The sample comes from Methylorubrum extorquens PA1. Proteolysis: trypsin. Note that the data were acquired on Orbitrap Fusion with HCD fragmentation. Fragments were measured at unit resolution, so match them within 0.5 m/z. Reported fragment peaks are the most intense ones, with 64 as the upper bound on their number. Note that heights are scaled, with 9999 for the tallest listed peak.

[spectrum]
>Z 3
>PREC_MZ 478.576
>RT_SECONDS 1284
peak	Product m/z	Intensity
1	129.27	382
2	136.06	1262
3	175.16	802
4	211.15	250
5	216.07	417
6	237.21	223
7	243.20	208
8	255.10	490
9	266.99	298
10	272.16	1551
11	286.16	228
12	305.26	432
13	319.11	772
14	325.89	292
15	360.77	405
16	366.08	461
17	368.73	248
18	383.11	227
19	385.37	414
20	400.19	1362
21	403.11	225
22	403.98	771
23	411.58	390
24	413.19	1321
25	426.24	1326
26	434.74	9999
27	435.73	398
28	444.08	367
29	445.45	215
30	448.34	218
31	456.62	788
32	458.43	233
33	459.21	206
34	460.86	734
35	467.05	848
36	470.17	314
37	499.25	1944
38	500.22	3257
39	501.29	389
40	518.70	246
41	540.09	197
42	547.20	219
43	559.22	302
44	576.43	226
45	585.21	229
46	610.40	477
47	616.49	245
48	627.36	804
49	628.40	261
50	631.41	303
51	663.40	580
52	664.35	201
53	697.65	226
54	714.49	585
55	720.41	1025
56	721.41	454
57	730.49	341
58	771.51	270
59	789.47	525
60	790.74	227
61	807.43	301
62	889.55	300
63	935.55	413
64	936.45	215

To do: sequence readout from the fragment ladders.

Precursor record: m/z 478.576 | charge 3+ | neutral mass 1432.706 Da.

y ions: C-terminus first, starting mass water plus a proton (19.018):
y1 175.16: +156.14 = R
y2 272.16: +97.00 = P
y3 400.19: +128.03 = K/Q
y4 499.25: +99.06 = V
y5 627.36: +128.11 = K/Q
y6 714.49: +87.13 = S
y7 771.51: +57.02 = G
From the last y ion to the whole peptide (MH+): 662.20 = residues left unassigned

The b ladder begins at 1.007 (a proton) and is read from the N-terminus:
b2 286.16: +285.15 = tentatively E + R, or V + W, order unknown
b4 500.22: +214.06 = tentatively D + V, or L/I + T, order unknown
b5 663.40: +163.18 = Y
b6 720.41: +57.01 = G
b7 807.43: +87.02 = S
b8 935.55: +128.12 = K/Q

Putting the steps together: [285.15][214.06]YGS(K/Q)V(K/Q)PR. This is not a full sequence.

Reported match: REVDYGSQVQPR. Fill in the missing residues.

- RE: calculated 285.144, observed 285.15
- VD: calculated 214.095, observed 214.06
The whole peptide comes to 1432.706 Da, against 1432.706 measured.

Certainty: 0.99
Annotation:
mz,ion
500.22,b_4
499.25,y_4
272.16,y_2
400.19,y_3
136.06,imm. Y
720.41,b_6
627.36,y_5
175.16,y_1
714.49,y_6
663.40,b_5
255.10,y_2-NH3
721.41,b_6 M+1
935.55,b_8
360.77,b_6^2+
501.29,b_4 M+1
807.43,b_7
771.51,y_7
628.40,y_5 M+1
286.16,b_2
936.45,b_8 M+1
664.35,b_5 M+1